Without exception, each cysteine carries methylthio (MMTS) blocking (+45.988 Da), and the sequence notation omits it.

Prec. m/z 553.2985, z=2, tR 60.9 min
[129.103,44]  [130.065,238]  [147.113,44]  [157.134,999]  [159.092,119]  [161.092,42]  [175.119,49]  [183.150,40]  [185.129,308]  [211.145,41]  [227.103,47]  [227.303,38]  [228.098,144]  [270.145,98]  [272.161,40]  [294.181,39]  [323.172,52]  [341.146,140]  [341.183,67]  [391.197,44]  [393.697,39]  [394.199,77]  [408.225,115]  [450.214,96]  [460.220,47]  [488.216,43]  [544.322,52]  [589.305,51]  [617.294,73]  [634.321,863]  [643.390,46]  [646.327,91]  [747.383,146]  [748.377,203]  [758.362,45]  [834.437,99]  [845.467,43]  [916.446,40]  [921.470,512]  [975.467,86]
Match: AISSLPENFK 0.99
Mods: none
Molecular formula: C50H80N12O16
Monoisotopic mass: 1104.5815 Da
Error: +0.8 ppm
Explained intensity: 66%
Neutral mass: 1104.582 Da
Peak labels: y1-18 at 129.10 | y1 at 147.11 | a2 at 157.13 | int LP-28 at 183.15 | b2 at 185.13 | int LP at 211.15 | int PE at 227.10 | b3 at 272.16 | y2 at 294.18 | int PEN at 341.15 | b4-18 at 341.18 | y3-17 at 391.20 | y3 at 408.23 | int PENF at 488.22 | y5-17 at 617.29 | y5 at 634.32 | y7 at 834.44 | y8 at 921.47

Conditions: Organism(s): Arabidopsis thaliana. The study tests whether the nine ATG8 isoforms of Arabidopsis thaliana have specialised functions, using a nonuple atg8 mutant complemented with single isoforms. Proximity labelling proteomics (TurboID fused to ATG8A or ATG8H, with TurboID alone as control) in seedlings under nitrogen starvation or control medium identifies isoform-specific interactors. Recorded for this sample: strain: Col-0; material: seedlings, 7-day-old; extract: streptavidin pull-down of biotinylated proteins, on-bead trypsin digest. Peptides were generated by digestion with trypsin. For these measurements the instrument was Orbitrap Exploris 480 and fragmentation was done by HCD.